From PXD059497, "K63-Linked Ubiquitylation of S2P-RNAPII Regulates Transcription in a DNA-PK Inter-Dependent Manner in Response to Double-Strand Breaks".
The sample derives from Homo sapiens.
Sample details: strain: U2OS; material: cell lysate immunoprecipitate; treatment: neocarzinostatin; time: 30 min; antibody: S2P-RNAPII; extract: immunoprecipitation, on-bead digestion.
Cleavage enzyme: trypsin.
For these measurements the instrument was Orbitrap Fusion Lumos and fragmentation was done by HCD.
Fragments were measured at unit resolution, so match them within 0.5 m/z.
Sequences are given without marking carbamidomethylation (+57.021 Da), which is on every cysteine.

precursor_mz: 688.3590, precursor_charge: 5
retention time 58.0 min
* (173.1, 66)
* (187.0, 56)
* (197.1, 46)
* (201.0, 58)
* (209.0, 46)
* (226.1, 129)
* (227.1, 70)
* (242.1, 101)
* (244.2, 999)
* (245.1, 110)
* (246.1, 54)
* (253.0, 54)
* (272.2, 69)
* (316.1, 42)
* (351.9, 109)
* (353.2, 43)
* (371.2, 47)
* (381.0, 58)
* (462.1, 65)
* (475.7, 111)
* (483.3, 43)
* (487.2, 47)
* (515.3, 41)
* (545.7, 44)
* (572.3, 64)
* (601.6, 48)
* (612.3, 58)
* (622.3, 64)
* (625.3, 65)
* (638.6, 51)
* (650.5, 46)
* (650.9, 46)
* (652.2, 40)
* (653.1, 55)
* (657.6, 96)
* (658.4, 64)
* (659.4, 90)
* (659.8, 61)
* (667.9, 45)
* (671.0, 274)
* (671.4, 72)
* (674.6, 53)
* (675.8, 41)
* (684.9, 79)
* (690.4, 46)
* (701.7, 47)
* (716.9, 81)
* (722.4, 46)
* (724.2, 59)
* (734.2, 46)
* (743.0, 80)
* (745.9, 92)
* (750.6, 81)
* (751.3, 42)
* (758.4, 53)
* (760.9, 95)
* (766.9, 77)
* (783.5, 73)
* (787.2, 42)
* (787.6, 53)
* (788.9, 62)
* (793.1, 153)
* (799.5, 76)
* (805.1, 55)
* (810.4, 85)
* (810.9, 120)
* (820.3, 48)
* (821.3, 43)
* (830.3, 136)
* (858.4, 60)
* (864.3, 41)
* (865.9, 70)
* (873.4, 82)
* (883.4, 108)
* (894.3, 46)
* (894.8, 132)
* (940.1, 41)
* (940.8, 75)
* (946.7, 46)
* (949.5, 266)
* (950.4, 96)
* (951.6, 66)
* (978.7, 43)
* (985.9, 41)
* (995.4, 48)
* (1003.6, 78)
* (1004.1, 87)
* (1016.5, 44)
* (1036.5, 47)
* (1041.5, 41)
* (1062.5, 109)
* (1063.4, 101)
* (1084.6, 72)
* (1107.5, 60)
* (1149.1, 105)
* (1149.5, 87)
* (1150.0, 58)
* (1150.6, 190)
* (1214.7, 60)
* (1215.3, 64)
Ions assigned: [(226.1, "y(2)-H2O"), (244.2, "y(2)"), (475.7, "b(8)²⁺"), (487.2, "y(4)"), (657.6, "b(17)³⁺"), (659.4, "y(6)"), (716.9, "b(12)²⁺"), (758.4, "y(7)"), (810.4, "b(21)³⁺"), (873.4, "y(8)"), (949.5, "b(8)"), (950.4, "b(8) M+1"), (1004.1, "y(18)²⁺"), (1062.5, "b(9)"), (1149.1, "b(20)²⁺")]
Proposed peptide: MNRFTVAELKQLVARPDVVEMHDVTAQDPK 0.99
Chemical formula: C149H245N43O46S2
Calculated monoisotopic mass: 3436.7595 Da
Error: -0.3 ppm
Intensity explained: 30%
Cleavages seen: 11 of 29
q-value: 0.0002
Source protein: Splicing factor 3B subunit 2 (SF3B2, Q13435)
Location: 457-486
Species: Homo sapiens